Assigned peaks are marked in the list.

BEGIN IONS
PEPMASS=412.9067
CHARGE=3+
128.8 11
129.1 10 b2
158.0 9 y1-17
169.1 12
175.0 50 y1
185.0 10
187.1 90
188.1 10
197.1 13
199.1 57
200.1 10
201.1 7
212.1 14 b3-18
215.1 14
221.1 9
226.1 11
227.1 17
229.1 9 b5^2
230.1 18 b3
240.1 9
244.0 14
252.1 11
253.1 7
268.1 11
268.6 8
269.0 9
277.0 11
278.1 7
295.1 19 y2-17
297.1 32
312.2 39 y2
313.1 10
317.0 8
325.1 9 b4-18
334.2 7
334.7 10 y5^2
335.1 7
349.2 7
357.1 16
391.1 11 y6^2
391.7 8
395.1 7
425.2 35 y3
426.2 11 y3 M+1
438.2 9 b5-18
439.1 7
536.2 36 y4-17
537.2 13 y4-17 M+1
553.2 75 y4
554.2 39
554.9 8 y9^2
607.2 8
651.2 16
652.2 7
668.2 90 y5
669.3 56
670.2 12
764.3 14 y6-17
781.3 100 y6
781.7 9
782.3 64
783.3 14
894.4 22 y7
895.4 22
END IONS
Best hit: GATLILDQIHR
Match confidence: firm, 99%
Close rivals: none close
Mods: none | Molecular formula: C54H93N17O16 | Calculated mass: 1235.6986 Da | Precursor mass error: -0.3 ppm | Precursor neutral mass: 1235.698 Da

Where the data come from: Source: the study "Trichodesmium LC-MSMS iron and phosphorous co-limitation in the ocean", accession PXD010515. The sample derives from Trichodesmium erythraeum IMS101. The sample: strain: IMS101. Digested with trypsin. Data were collected on Orbitrap Fusion. Low-resolution MS/MS; allow 0.5 m/z on fragment masses.